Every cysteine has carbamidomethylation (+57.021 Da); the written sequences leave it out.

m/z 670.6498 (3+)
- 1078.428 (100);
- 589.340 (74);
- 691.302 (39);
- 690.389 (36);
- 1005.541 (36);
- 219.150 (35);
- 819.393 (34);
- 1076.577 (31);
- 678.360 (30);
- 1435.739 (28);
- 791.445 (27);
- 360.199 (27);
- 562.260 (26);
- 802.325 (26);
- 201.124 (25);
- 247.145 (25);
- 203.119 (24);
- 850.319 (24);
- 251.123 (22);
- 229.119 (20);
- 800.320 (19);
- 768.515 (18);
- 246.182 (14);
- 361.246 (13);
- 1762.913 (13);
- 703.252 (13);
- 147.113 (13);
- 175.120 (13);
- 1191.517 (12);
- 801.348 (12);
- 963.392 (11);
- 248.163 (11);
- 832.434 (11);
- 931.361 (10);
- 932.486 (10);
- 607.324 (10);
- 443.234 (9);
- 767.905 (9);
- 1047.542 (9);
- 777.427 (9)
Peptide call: FMDDHGFLDIETPMLTK
Estimated probability: 0.99
Molecular formula: C90H136N20O28S2
Calculated mass: 2008.9274 Da
Precursor mass error: +0.1 ppm
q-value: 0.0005
Neutral mass: 2008.928 Da
Peak labels: 147.113 [y1], 248.163 [y2], 251.123 [a2], 361.246 [y3], 443.234 [internal TPML], 589.340 [y5], 690.389 [y6], 703.252 [b6], 850.319 [b7], 963.392 [b8], 1047.542 [y9], 1078.428 [b9], 1191.517 [b10]

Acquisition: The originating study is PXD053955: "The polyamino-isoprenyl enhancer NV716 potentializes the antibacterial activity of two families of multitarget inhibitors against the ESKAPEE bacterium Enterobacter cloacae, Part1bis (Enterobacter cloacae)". Organism of origin: Enterobacter cloacae. Recorded for this sample: strain: ATCC 23355; material: cell lysate; extract: streptavidin enrichment of click-labelled proteins. Digestion: trypsin. Mass spectrometer used: Q Exactive Plus. Fragments with a clear isotope pattern were recalculated as singly charged ions.